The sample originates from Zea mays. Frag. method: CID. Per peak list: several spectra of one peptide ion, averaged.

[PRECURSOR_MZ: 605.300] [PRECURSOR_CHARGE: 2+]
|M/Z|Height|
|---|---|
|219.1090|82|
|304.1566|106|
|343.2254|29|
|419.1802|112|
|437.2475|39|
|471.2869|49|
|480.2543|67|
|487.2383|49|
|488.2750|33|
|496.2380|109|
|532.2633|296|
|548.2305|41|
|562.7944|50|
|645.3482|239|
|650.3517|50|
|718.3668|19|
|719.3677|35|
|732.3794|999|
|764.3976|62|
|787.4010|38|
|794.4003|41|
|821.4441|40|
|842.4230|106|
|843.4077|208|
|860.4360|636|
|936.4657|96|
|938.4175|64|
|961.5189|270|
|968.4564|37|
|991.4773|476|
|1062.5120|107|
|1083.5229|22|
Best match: FAMQSIIDER
How sure: near certain
Mods: none
Molecular formula: C52H84N14O17S
Monoisotopic mass: 1208.5860 Da
Explained intensity: 77%
Bonds covered: 8 of 9
Peaks accounted for: 732.3794 y6, 860.4360 y7, 991.4773 y8, 532.2633 y4, 645.3482 y5, 843.4077 y7-NH3, 419.1802 y3, 496.2380 y8++, 1062.5120 y9, 304.1566 y2, 842.4230 y7-H2O, 219.1090 b2, 487.2383 y8-H2O++